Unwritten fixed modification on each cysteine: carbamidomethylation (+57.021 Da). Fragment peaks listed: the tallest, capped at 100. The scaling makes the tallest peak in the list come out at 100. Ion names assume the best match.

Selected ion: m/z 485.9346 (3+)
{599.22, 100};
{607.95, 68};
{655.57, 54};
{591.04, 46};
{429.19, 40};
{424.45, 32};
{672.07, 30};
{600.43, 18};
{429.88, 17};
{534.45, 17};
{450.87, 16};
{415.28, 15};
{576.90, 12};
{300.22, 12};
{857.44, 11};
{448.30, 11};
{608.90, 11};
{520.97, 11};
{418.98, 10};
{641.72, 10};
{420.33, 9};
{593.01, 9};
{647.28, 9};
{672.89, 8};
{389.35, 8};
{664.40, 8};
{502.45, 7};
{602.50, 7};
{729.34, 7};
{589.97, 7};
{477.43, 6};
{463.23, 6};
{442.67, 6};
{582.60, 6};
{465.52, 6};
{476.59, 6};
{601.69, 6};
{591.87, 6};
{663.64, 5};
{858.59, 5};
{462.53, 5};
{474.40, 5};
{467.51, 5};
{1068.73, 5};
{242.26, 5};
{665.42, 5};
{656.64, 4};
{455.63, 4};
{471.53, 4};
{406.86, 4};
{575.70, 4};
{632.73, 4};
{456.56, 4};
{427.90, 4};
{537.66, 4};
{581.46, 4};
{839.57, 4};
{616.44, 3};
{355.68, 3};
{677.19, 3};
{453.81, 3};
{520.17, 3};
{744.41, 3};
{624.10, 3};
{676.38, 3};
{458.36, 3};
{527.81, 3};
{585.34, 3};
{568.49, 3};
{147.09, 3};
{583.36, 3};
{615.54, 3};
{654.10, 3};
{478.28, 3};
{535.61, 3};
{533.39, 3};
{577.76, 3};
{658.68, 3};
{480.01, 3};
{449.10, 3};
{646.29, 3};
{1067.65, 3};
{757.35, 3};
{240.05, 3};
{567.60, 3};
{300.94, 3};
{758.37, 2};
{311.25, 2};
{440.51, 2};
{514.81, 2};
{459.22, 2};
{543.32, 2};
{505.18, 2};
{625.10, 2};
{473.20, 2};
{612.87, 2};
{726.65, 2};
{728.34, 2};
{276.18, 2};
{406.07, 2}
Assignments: nothing assigned
ID: unassigned

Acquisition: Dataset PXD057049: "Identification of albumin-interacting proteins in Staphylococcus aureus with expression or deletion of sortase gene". The sample under study is from Staphylococcus aureus. Recorded for this sample: genotype: wild type; treatment: albumin bait; extract: albumin pull-down. The protease here was trypsin. MS instrument: LTQ Orbitrap Elite | fragmentation: CID. Fragment masses are of low resolution, good to about 0.5 m/z.